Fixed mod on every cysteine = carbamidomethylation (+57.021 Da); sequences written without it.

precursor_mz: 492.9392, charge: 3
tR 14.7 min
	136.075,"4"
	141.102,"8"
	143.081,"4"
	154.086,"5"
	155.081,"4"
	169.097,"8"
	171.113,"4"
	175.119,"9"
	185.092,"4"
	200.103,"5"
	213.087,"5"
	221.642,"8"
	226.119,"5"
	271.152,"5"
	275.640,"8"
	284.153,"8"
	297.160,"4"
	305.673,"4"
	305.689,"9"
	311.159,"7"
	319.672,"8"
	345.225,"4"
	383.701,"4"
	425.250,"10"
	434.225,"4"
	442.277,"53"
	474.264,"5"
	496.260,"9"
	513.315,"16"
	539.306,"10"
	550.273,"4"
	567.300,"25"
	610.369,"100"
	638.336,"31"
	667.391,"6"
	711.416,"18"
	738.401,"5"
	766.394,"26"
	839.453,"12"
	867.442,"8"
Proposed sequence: GGRPQAAQTPAPGLR
Probability: 99%
Mods: none; Molecular formula: C62H105N23O19; Precursor error: +0.0 ppm; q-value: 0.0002; Protein's organism: Mus musculus; Precursor neutral mass: 1475.796 Da; Stretches of unproven order: G1-R3, P4-Q5, G13-L14
Ion assignments:
| m/z | ion |
|---|---|
| 141.102 | PA-CO internal |
| 143.081 | AA internal |
| 155.081 | PG internal |
| 169.097 | PA internal |
| 171.113 | GL internal |
| 175.119 | y1 |
| 200.103 | QA internal |
| 221.642 | y4++ |
| 226.119 | PQ internal |
| 271.152 | b3 |
| 275.640 | b6-NH3++ |
| 284.153 | b6++ |
| 305.689 | y6++ |
| 311.159 | b7-NH3++ |
| 319.672 | b7++ |
| 345.225 | y3 |
| 383.701 | b8++ |
| 425.250 | y4-NH3 |
| 434.225 | b9++ |
| 442.277 | y4 |
| 496.260 | b5 |
| 513.315 | y5 |
| 539.306 | a6 |
| 550.273 | b6-NH3 |
| 567.300 | b6 |
| 610.369 | y6 |
| 638.336 | b7 |
| 711.416 | y7 |
| 738.401 | a8 |
| 766.394 | b8 |
| 839.453 | a9 |
| 867.442 | b9 |

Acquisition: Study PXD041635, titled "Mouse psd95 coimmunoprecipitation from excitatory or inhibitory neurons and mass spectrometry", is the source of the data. Sample: Mus musculus. The peptides come from proteins digested with trypsin. Note that the data were acquired on LTQ with HCD fragmentation.